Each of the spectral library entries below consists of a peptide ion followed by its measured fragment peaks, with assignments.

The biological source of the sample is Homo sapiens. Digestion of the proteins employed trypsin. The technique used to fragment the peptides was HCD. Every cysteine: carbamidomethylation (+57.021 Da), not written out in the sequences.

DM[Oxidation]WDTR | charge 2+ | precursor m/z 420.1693
276.165(100) (y2)
577.270(58) (y4)
182.044(42)
391.191(23) (y3)
388.170(22) (precursor-CH4SO^2+)
149.023(19)
263.068(17) (b2)
171.076(14)
379.165(13)
370.652(12)
199.070(12) (b2-CH4SO)
246.042(11)
500.174(7) (b4-CH4SO)
560.243(7) (y4-NH3)
175.118(6) (y1)
181.060(6)
349.646(6)
330.657(5) (y5-CH4SO^2+)
221.058(5)
159.091(3) (Imm-W)
339.143(3)
344.105(3)
198.086(3)
259.139(3) (y2-NH3)
130.065(3)
176.037(3)
232.139(3)
216.097(2)
154.049(2)
164.033(2)
482.164(2)
280.626(2) (y4-NH3^2+)
465.139(2)
358.160(2)
322.118(2)
153.066(2)
357.153(2)
362.657(2) (y5^2+)
258.155(2) (y2-H2O)
321.137(2)
136.039(2)
350.152(1)
385.147(1) (b3-CH4SO)
Certainty: 99%

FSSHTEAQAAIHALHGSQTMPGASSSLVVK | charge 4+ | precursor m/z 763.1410
944.549(100) (y10)
652.987(79)
472.778(66) (y10^2+)
658.990(23) (b19^3+)
978.978(22) (b19-H2O^2+)
847.496(18) (y9)
625.309(17) (b18^3+)
644.319(16)
1053.510(14) (b20^2+)
987.982(13) (b19^2+)
619.303(13)
699.371(12)
646.985(10)
615.975(10)
937.461(9) (b18^2+)
719.438(8) (y7)
1044.507(8) (b20-H2O^2+)
798.440(8)
1030.470(8) (b10)
929.571(7)
649.655(7)
790.471(7) (y8)
643.656(6)
1143.558(6) (b11)
801.397(6) (b15^2+)
641.308(6)
965.977(5)
1075.593(5) (y11)
609.969(5)
873.425(5) (b17^2+)
600.304(5)
110.072(5) (Imm-H)
582.293(5)
676.325(5) (b13^2+)
313.027(5)
864.924(5) (b17-NH3^2+)
632.404(5) (y6)
155.083(4) (int(PG))
829.913(4) (b16^2+)
147.114(4) (y1)
1039.512(4)
888.398(4) (b8)
246.183(4) (y2)
814.403(4)
959.433(4) (b9)
226.120(4) (int(PGA))
638.320(4)
760.333(4) (b7)
928.457(4) (b18-H2O^2+)
640.810(3) (b12^2+)
732.868(3) (b14^2+)
969.971(3)
538.295(3) (y11^2+)
677.337(3)
864.424(3) (b17-H2O^2+)
588.629(3)
459.202(3) (b4)
681.357(3)
696.668(3)
120.082(3) (Imm-F)
689.295(3) (b6)
669.407(3)
574.953(3)
1015.507(3)
553.609(2) (b16^3+)
1076.582(2)
480.218(2) (b9^2+)
313.153(2) (int(PGAS))
588.294(2)
820.913(2) (b16-H2O^2+)
927.505(2)
431.205(2) (a4)
973.991(2)
1464.733(2) (b14)
560.254(2) (b5)
515.740(2) (b10^2+)
787.903(2)
407.703(2)
818.411(2)
954.002(2) (y19^2+)
604.300(2)
493.218(2)
926.529(2) (y10-H2O)
129.104(2) (y1-H2O)
564.286(1)
1031.002(1)
1176.635(1) (y12)
542.240(1) (b5-H2O)
702.667(1) (b20^3+)
832.405(1)
787.403(1)
792.395(1) (b15-H2O^2+)
749.885(1)
534.600(1) (b15^3+)
516.235(1)
693.337(1)
474.263(1)
671.996(1)
963.463(1)
1035.990(1)
Certainty: 99%

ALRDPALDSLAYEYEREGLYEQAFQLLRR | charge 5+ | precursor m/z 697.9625
812.077(100) (y19^3+)
624.345(73) (b6)
788.398(69) (y18^3+)
136.076(66) (Imm-Y)
879.115(46) (y21^3+ iso1)
175.119(34) (y1)
850.105(28) (y20^3+ iso1)
852.460(26) (b8)
917.127(25) (y22^3+)
878.782(25) (y21^3+)
596.348(20) (a6)
178.053(20)
456.258(20) (b4)
173.129(19) (int(SL-CO))
120.081(18) (Imm-F)
921.482(18) (b9-H2O)
939.494(18) (b9)
691.028(17) (y16^3+)
737.433(17) (b7)
734.041(16) (y17^3+)
849.772(16) (y20^3+)
516.311(15) (y8^2+)
129.102(14)
298.679(13)
461.241(12) (b9-H2O^2+)
207.113(12) (int(AY-CO))
553.307(11) (b5)
355.221(11)
709.433(10) (a7)
201.124(10) (int(SL))
157.134(10) (a2)
426.734(10) (b8^2+)
293.113(9) (int(YE))
295.105(9)
298.140(9) (int(LDS-H2O))
239.095(9)
229.118(9) (int(LD))
911.120(8)
110.072(8)
277.158(8) (b5^2+)
185.128(8) (b2)
1027.521(8) (y16-NH3^2+)
235.108(7) (int(AY))
157.084(7)
102.055(5) (Imm-E)
225.042(5)
815.487(5) (y6-NH3)
299.061(5)
593.994(5)
221.085(4)
470.751(4) (b9^2+ iso1)
1209.589(4)
946.496(4)
694.354(4) (precursor-H2O^5+)
955.159(4)
728.706(4)
747.914(4) (y12^2+ iso1)
886.520(4) (y7-NH3)
470.250(4) (b9^2+)
1040.469(4)
503.787(4)
147.113(4)
747.413(4) (y12^2+)
668.326(4)
265.118(4) (int(YE-CO))
626.342(4)
783.059(4)
807.081(4)
133.086(4)
844.093(3)
1092.533(3)
104.053(3)
316.150(3) (int(LDS))
881.468(3) (y14-NH3^2+)
101.072(3) (Imm-Q)
241.640(3)
826.405(3)
112.087(3) (Imm-R-NH3)
130.065(3)
692.391(3)
115.087(3)
666.381(3)
949.475(3)
1707.099(3)
119.050(3)
2191.624(3)
1093.073(3)
2857.081(3)
955.815(3)
1187.563(3)
1131.062(3)
183.149(3)
159.091(3)
662.861(3)
873.466(3)
397.210(3) (int(DPAL))
215.137(3)
798.105(3)
534.875(3)
244.165(3)
Certainty: 99%

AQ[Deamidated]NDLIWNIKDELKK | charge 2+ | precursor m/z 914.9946
1173.659(100) (y9)
129.102(51) (y1-H2O)
543.242(51) (b5)
987.596(40) (y8)
430.156(39) (b4)
883.890(32)
1287.737(29) (y10 iso1)
815.445(29) (y13^2+ iso1)
870.527(29)
938.504(28)
1286.743(26) (y10)
581.373(25)
343.160(23) (int(NDL))
201.087(22) (b2)
515.244(22) (a5)
147.113(21) (y1)
656.328(21) (b6)
906.984(20)
988.580(19)
275.208(19) (y2)
905.988(19) (precursor-H2O^2+)
814.940(16) (y13^2+)
136.076(12)
842.427(11)
632.360(11) (y5)
230.077(11) (int(ND))
760.457(10) (y6)
899.465(10)
1027.556(10)
1555.790(10)
498.219(10)
1022.511(10)
215.139(10)
315.130(9) (b3)
1377.667(9)
1185.515(9)
1155.656(9) (y9-H2O)
1312.640(9) (b11)
173.092(9) (a2)
244.166(9)
517.332(9) (y4)
187.144(8)
1443.702(8)
674.333(8)
875.411(7)
159.091(7) (Imm-W)
525.232(7) (b5-H2O)
1065.497(7)
713.379(7)
183.148(7)
155.082(6)
673.832(6)
388.289(6) (y3)
456.248(6) (int(NDLI))
385.177(6)
554.216(6)
583.911(6)
376.704(6)
226.119(6)
549.234(6)
175.119(6)
242.186(5) (int(IK))
631.724(5)
289.065(5)
276.986(5)
130.086(5) (y1-NH3)
227.178(4)
192.056(4)
228.134(4) (int(NI))
174.430(4)
240.133(4)
230.884(4)
177.101(4)
138.572(3)
127.453(3)
Certainty: 95%

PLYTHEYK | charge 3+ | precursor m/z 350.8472
420.699(100) (y6^2+)
477.241(89) (y7^2+)
677.329(86) (y5)
183.150(76) (a2)
136.076(63) (Imm-Y)
249.161(49) (int(LY-CO))
310.178(49) (y2)
284.010(48)
250.988(43)
576.279(39) (y4)
129.103(37) (y1-H2O)
292.664(36)
840.396(34) (y6)
211.145(30) (b2)
110.072(27) (Imm-H)
461.721(25)
147.113(24) (y1)
371.184(23) (b6^2+)
531.220(22) (int(YTHE))
439.222(21) (y3)
306.661(21) (b5^2+)
468.237(19) (y7-H2O^2+)
368.205(19)
328.961(18)
308.990(18)
265.119(18) (int(YT))
237.125(11) (int(YT-CO))
130.087(10) (y1-NH3)
295.013(10)
368.160(10) (int(THE))
743.624(9)
306.990(9)
374.208(9) (b3)
344.844(9) (precursor-H2O^3+)
659.316(9) (y5-H2O)
120.081(7)
267.110(7) (int(HE))
588.339(7)
199.058(7)
644.299(7)
288.204(7)
339.168(7) (y5^2+)
404.727(6)
342.660(6)
357.687(6)
700.802(6)
690.279(6)
277.155(6) (int(LY))
411.219(6)
404.228(6)
264.982(6)
401.889(6)
239.115(5) (int(TH))
302.249(5)
136.068(4)
240.718(4)
152.034(3)
Certainty: 99%